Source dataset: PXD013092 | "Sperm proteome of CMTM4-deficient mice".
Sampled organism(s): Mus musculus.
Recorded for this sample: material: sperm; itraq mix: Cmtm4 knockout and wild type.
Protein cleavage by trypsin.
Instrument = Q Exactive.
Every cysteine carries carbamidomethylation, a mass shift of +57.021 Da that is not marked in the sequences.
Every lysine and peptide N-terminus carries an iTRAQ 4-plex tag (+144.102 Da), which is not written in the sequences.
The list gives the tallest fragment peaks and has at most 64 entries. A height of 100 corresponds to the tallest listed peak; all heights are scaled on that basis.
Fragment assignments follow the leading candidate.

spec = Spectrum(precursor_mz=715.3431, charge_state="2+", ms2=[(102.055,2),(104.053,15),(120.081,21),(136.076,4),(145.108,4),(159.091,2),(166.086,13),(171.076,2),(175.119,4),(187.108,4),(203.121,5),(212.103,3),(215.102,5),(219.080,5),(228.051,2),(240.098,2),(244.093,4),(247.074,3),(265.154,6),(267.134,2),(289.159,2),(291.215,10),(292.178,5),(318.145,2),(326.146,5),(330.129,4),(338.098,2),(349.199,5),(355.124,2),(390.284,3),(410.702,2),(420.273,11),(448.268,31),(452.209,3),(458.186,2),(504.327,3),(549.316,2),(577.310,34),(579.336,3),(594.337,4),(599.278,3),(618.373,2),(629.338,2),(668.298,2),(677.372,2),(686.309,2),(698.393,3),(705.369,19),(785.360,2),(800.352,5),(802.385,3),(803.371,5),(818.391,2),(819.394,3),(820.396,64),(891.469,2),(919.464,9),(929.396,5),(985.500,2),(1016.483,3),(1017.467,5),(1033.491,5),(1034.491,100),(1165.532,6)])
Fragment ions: 166.086 y1 +F | 265.154 y2 +V | 292.178 b1 +F | 349.199 b2 +G | 448.268 b3 +V | 577.310 b4 +E | 705.369 b5 +Q | 820.396 b6 +D | 919.464 b7 +V | 1034.491 b8 +D | 1165.532 b9 +M | 802.385 b6-H2O | 803.371 b6-NH3 | 1016.483 b8-H2O | 1017.467 b8-NH3 | 420.273 a3 | 549.316 a4 | 677.372 a5 | 891.469 a7 | 187.108 int DV-CO | 215.102 int DV | 219.080 int DM-CO | 244.093 int QD | 247.074 int DM | 330.129 int DVD | 458.186 int QDVD | 102.055 imm E | 104.053 imm M | 120.081 imm F | 145.108 cleaved tag
Top hit: FGVEQDVDMVF
Posterior probability: 99%
Close rivals: -
PTMs: only the fixed ones
Calculated monoisotopic mass: 1428.6717 Da
Error: -0.0 ppm
Intensity explained: 80%
Bond coverage: 10 of 10
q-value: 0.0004
Peptide ends: one end was not made by the enzyme